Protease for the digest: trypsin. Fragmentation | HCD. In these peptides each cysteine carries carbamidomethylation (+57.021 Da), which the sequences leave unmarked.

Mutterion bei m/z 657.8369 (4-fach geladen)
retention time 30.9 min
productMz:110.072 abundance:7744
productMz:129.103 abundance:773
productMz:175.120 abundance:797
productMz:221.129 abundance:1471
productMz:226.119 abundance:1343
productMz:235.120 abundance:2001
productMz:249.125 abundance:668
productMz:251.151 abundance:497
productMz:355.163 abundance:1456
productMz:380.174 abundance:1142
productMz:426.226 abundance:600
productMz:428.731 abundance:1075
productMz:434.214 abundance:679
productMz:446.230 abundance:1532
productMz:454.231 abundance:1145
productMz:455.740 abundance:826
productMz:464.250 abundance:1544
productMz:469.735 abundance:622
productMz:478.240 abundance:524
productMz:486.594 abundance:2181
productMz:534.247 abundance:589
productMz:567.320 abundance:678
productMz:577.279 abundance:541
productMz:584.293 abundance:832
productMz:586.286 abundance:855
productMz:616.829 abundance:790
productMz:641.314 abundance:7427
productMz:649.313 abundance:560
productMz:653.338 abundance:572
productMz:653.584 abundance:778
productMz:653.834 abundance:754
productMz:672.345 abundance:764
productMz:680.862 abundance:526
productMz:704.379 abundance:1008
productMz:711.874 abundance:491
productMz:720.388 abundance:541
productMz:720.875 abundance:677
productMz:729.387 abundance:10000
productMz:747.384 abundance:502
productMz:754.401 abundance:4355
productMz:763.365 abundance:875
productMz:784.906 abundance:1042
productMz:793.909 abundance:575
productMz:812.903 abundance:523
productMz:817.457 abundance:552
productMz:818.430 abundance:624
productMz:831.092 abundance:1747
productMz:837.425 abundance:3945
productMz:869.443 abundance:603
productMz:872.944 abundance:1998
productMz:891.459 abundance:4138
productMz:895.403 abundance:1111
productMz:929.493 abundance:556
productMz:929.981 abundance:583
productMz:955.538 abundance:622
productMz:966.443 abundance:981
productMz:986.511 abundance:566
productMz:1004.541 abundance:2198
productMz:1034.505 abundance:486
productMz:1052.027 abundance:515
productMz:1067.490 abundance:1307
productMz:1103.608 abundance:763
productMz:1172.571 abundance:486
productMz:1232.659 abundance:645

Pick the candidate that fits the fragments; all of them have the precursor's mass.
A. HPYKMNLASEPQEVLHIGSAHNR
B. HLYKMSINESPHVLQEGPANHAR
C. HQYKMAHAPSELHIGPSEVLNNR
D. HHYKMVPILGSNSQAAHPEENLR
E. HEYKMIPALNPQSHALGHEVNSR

A; HPYKMNLASEPQEVLHIGSAHNR. Matches among the b and y ions: 27 for A, 4 for B, 2 for C, 2 for D and 3 for E.

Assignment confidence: firm
Assigned peaks:
- 175.120: y1
- 426.226: y3
- 584.293: y5
- 641.314: y6
- 754.401: y7
- 891.459: y8
- 446.230: y8^2+
- 1004.541: y9
- 1103.608: y10
- 1232.659: y11
- 616.829: y11^2+
- 680.862: y12^2+
- 729.387: y13^2+
- 486.594: y13^3+
- 793.909: y14^2+
- 837.425: y15^2+
- 872.944: y16^2+
- 929.493: y17^2+
- 986.511: y18^2+
- 1052.027: y19^2+
- 831.092: y22^3+
- 235.120: b2
- 478.240: b8^2+
- 586.286: b10^2+
- 763.365: b13^2+
- 812.903: b14^2+
- 869.443: b15^2+
- 672.345: y12-NH3^2+
- 720.388: y13-H2O^2+
- 720.875: y13-NH3^2+
- 784.906: y14-H2O^2+
- 380.174: b3-H2O
- 434.214: b7-NH3^2+
- 469.735: b8-NH3^2+
- 577.279: b10-H2O^2+
- 653.338: precursor-H2O^4+
- 653.584: precursor-NH3^4+
- 226.119: internal PQ
- 251.151: internal LH
- 355.163: internal EPQ
- 454.231: internal PQEV
- 567.320: internal PQEVL
- 704.379: internal PQEVLH
- 747.384: internal PYKMNL
- 110.072: imm. H
- 653.834: precursor-NH3^4+ isotope